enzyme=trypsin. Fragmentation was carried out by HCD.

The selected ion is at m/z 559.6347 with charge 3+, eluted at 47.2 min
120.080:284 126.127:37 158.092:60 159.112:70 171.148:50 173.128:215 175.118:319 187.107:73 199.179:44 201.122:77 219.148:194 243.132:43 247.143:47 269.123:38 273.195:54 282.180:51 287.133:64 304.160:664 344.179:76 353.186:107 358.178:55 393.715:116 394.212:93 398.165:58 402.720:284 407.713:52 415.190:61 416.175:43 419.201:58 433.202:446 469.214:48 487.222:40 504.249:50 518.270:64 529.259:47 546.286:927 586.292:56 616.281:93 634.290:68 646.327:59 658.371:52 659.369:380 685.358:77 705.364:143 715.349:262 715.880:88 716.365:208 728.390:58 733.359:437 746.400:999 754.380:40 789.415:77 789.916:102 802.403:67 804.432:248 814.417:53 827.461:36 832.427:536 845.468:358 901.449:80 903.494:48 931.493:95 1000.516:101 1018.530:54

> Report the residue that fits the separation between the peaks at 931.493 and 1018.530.
Taking the difference yields 87.037, in agreement with serine (S), residue mass 87.032.

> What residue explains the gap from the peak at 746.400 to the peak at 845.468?
The gap comes to 99.068. The residue that fits is valine (V), residue mass 99.068.

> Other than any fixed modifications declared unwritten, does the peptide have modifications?
Nope.

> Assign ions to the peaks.
m/z 120.08: imm. F
m/z 158.09: y1-NH3
m/z 159.11: int(SV-CO)
m/z 173.13: int(SL-CO)
m/z 175.12: y1
m/z 187.11: int(SV)
m/z 201.12: int(SL)
m/z 219.15: a2
m/z 243.13: int(LE)
m/z 247.14: b2
m/z 287.13: y2-NH3
m/z 304.16: y2
m/z 358.18: b6-H2O++
m/z 407.71: b7-H2O++
m/z 415.19: y3-H2O
m/z 416.18: y3-NH3
m/z 419.20: int(FDR)
m/z 433.20: y3
m/z 487.22: int(DRQS)
m/z 518.27: b4
m/z 529.26: y4-NH3
m/z 546.29: y4
m/z 646.33: b5
m/z 658.37: y11++
m/z 659.37: y5
m/z 705.36: a6
m/z 715.35: b6-H2O
m/z 715.88: y12++
m/z 728.39: y6-H2O
m/z 733.36: b6
m/z 746.40: y6
m/z 789.42: y13++
m/z 789.92: y13++ isotope
m/z 804.43: a7
m/z 814.42: b7-H2O
m/z 827.46: y7-H2O
m/z 832.43: b7
m/z 845.47: y7
m/z 931.49: b8
m/z 1000.52: b9-H2O
m/z 1018.53: b9

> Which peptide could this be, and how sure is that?
VFDRQSVVSLLEER
Probability correct: 0.99

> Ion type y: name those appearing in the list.
y1, y2, y3, y4, y5, y6, y7, y11, y12 and y13.

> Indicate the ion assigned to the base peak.
The identity of the m/z 746.400 peak is y6: the last 6 residues (SLLEER), charge 1+.